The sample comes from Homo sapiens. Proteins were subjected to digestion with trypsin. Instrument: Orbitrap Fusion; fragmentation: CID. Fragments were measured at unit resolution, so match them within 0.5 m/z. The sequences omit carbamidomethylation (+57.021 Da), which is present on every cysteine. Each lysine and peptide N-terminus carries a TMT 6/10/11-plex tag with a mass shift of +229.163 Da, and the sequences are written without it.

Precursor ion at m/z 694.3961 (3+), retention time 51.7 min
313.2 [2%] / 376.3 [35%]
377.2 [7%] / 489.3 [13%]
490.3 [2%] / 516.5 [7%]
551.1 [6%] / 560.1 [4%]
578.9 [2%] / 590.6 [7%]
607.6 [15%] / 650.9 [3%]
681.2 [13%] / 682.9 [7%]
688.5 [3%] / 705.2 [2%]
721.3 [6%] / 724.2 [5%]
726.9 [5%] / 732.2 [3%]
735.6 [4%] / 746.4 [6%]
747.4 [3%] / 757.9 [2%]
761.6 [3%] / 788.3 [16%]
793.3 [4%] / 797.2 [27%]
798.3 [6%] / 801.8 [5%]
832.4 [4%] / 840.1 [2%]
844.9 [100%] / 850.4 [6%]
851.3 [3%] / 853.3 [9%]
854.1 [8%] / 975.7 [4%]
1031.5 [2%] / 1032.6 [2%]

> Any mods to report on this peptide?
The answer is no.

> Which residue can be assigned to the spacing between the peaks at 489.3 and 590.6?
Between the peaks lies a gap of 101.3, matching threonine (T), for which the residue mass is 101.0.

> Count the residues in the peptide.
Residue count: 16.

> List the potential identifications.
SLTGFGPAASIEMTLK
Assignment confidence: firm, 99%

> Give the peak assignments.
- 844.9: b15-H2O++
- 376.3: y1
- 797.2: b14++
- 788.3: b14-H2O++ or b14-NH3++
- 607.6: b11-H2O++
- 681.2: b12++
- 489.3: y2
- 853.3: b15++
- 590.6: y3
- 377.2: y1 M+1
- 516.5: b9++
- 721.3: y4
- 850.4: y5
- 746.4: b13++
- 735.6: b5
- 832.4: y5-H2O
- 851.3: y5 M+1
- 490.3: y2 M+1
- 1032.6: y7-H2O
- 1031.5: b9